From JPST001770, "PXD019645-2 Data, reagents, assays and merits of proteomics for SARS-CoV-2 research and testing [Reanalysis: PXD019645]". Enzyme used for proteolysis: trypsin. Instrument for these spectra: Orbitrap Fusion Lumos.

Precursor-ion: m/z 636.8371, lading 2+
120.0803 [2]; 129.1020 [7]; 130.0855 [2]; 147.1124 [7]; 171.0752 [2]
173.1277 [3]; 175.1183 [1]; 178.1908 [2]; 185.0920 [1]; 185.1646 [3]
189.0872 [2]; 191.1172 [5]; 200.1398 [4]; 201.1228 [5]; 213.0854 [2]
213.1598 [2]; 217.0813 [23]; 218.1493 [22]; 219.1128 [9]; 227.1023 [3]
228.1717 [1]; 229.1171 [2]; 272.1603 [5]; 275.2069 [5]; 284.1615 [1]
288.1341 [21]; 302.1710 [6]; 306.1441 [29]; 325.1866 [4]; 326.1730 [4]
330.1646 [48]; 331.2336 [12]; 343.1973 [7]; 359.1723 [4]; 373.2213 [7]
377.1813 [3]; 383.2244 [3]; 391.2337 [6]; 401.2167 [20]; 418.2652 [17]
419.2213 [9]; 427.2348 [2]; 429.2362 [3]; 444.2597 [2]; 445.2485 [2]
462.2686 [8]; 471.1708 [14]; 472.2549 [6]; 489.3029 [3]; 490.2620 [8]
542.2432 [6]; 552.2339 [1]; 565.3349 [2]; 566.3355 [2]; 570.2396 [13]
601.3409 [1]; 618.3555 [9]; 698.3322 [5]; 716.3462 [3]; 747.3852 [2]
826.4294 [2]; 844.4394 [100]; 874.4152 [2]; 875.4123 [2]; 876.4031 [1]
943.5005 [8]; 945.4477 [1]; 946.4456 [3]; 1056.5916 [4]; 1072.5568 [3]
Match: TDLVPEEDVKK - confident, 99%
Mods: none
Calculated monoisotopic mass: 1271.6609 Da
Precursor error: -1.0 ppm
Explained intensity: 53%
Bond coverage: 7 of 10
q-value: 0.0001
Fragment ions: 129.10 y1-H2O; 130.09 y1-NH3; 147.11 y1; 185.16 int LV-CO; 189.09 a2; 201.12 int DL-CO; 213.16 int LV; 217.08 b2; 227.10 int PE; 228.17 int VK; 229.12 int DL; 275.21 y2; 302.17 a3; 326.17 int VPE; 330.16 b3; 343.20 int DVK; 429.24 b4; 471.17 int PEED; 472.25 y8(2+); 489.30 y4; 570.24 int PEEDV; 698.33 int PEEDVK; 747.39 y6; 826.43 y7-H2O; 844.44 y7; 943.50 y8; 1056.59 y9